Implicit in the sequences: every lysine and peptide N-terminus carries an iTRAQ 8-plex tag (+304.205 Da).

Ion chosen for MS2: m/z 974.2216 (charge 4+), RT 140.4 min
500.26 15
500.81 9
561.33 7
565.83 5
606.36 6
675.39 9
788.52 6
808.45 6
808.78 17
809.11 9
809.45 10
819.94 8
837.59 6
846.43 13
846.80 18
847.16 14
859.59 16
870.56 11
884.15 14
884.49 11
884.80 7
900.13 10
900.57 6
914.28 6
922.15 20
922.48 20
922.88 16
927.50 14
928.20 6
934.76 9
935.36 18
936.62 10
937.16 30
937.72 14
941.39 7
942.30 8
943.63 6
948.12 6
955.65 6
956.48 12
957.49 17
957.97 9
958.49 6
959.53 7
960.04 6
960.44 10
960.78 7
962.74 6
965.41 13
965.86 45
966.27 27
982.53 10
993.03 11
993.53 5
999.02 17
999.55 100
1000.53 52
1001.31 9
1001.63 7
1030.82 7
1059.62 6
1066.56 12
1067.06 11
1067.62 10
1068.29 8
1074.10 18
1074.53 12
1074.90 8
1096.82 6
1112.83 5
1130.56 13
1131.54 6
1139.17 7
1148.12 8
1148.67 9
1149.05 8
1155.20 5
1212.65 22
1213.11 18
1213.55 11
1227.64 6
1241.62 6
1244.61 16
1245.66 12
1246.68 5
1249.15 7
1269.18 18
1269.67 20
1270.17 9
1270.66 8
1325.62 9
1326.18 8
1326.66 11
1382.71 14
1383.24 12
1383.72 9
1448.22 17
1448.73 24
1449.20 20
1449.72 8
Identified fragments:
561.33,y4
675.39,y5 +N
788.52,y6 +L
999.55,y8 +PN
1130.56,y9 +M
565.83,y9 2+
1244.61,y10 +N
955.65,y15 2+
606.36,b3 +ADN(+0.98)
900.57,b10 2+
957.49,b11 2+ +N
993.03,b12 2+ +A
1066.56,b13 2+ +F
1148.12,b14 2+ +Y
1212.65,b15 2+ +E
1269.18,b16 2+ +I
1325.62,b17 2+ +L
1382.71,b18 2+ +N
884.49,y7-H2O
1227.64,y10-NH3
965.41,b6-NH3
982.53,b6 or y8-NH3
1000.53,y8 13C
1131.54,y9 13C
1245.66,y10 13C
Putative peptide: ADN(+0.98)NFN(+0.98)KEQQNAFYEILNMPNLNEEQR
P(correct): 0.15
Close rivals: ADN(+0.98)NFNKEQQN(+0.98)AFYEILNMPNLNEEQR (0.15); ADN(+0.98)NFNKEQQ(+0.98)NAFYEILNMPNLNEEQR (0.10); ADN(+0.98)NFNKEQ(+0.98)QNAFYEILNMPNLNEEQR (0.10); something unlisted (0.50)
Same sequence; the site is what is uncertain.
Measured neutral mass: 3892.857 Da

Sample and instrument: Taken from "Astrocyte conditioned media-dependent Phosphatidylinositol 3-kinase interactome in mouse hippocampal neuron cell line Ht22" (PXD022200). The sample is from Mus musculus. Sample details: strain: Ht22; material: cells; extract: PI3K p85 immunoprecipitate; mixed channels: astrocyte conditioned media x3, cell-free media x3, blocking-peptide negative control. Digestion of the proteins employed trypsin. Data were collected with CID fragmentation on Orbitrap Fusion. Low-resolution MS/MS; allow 0.5 m/z on fragment masses.